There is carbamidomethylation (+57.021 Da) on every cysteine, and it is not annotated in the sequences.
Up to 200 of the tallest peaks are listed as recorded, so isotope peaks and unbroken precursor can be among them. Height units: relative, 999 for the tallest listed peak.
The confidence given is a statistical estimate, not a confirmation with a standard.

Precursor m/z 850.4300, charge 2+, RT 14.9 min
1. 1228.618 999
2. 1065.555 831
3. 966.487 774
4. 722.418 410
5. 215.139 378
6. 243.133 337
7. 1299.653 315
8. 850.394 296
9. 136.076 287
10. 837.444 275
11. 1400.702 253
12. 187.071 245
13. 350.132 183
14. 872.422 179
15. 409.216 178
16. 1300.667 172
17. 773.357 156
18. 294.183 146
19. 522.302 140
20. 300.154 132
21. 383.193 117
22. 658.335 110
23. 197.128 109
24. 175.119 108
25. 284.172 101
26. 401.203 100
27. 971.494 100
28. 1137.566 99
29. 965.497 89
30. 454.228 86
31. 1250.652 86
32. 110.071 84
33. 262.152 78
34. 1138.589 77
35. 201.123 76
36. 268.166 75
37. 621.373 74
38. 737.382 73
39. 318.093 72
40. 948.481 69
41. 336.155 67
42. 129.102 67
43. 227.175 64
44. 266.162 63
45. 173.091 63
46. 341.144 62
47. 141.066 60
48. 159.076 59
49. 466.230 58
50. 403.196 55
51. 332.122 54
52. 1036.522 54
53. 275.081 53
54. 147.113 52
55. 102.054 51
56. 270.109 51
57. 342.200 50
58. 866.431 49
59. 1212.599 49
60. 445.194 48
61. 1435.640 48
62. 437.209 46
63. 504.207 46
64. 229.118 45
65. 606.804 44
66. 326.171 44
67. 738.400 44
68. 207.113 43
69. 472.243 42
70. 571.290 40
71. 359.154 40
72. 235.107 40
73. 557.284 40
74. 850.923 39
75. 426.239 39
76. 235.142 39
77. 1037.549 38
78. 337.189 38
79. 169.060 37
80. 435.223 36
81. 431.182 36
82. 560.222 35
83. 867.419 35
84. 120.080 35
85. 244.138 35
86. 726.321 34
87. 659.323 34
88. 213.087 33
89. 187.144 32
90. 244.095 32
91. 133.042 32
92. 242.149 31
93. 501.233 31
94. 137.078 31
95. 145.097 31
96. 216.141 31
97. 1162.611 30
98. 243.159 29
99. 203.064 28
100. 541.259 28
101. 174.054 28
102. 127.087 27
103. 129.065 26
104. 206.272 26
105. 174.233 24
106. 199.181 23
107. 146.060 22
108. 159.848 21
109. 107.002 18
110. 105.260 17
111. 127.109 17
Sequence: GELTAYVEDTVLFSR [99%]
Formula: C76H118N18O26 | Precursor error: -0.6 ppm | Bond coverage: 13 of 14 | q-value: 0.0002 | Residues whose order the peaks leave open: G1-E2
Peak annotations:
  175.12 y1
  262.15 y2
  409.22 y3
  522.30 y4
  621.37 y5
  722.42 y6
  837.44 y7
  966.49 y8
  1065.56 y9
  1228.62 y10
  1299.65 y11
  1400.70 y12
  187.07 b2
  300.15 b3
  401.20 b4
  472.24 b5
  244.14 y2-H2O
  948.48 y8-H2O
  169.06 b2-H2O
  383.19 b4-H2O
  454.23 b5-H2O
  159.08 a2
  145.10 internal TA-CO
  173.09 internal TA
  187.14 internal LT-CO
  197.13 internal LT-H2O
  201.12 internal TV
  207.11 internal AY-CO
  215.14 internal LT
  229.12 internal VE
  235.11 internal AY
  243.13 internal EL
  336.16 internal TAY
  435.22 internal TAYV
  445.19 internal VEDT
  102.05 imm(E)
  120.08 imm(F)
  136.08 imm(Y)
  137.08 imm(Y) iso1
  216.14 internal LT iso1
  1300.67 y11 iso1

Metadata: enzyme=trypsin. Spectra from Orbitrap Fusion Lumos.